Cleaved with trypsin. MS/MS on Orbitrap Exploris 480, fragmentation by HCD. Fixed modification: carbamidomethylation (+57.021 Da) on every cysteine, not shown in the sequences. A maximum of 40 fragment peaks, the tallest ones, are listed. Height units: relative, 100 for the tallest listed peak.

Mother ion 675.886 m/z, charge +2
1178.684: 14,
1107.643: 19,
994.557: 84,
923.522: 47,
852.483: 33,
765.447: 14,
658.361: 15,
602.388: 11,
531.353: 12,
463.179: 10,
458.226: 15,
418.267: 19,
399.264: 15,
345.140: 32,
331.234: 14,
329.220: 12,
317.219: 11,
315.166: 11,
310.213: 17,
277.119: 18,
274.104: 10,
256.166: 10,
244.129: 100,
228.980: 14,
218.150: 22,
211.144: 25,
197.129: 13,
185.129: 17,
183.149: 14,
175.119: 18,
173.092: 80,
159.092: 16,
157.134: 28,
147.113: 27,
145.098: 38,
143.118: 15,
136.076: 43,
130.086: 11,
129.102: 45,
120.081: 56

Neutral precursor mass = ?
That works out to 1349.757 Da: (m/z − 1.00728) × 2.

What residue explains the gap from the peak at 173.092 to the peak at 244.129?
For a gap of 71.037, the match is alanine (A), with residue mass 71.037.

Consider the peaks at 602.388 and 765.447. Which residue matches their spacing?
Difference 163.059, in line with tyrosine (Y) (residue mass 163.063).

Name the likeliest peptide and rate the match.
TAAIAASYALTGLK [0.99]

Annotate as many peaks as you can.
y1 +K 147.113; y3 +GL 317.219; y4 +T 418.267; y5 +L 531.353; y6 +A 602.388; y7 +Y 765.447; y8 +S 852.483; y9 +A 923.522; y10 +A 994.557; y11 +I 1107.643; y12 +A 1178.684; b2 +TA 173.092; b3 +A 244.129; y1-18 129.102; y1-17 130.086; a2 145.098; AI-28 internal 157.134; AI internal 185.129; AAI internal 256.166; imm. Y 136.076

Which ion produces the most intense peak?
The peak at m/z 244.129 is the ion b3, which here means the first 3 residues (TAA), charge 1+.

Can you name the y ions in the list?
y1, y3, y4, y5, y6, y7, y8, y9, y10, y11 and y12.

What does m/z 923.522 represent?
m/z 923.522 is identified as y9, representing the last 9 residues (ASYALTGLK), charge 1+.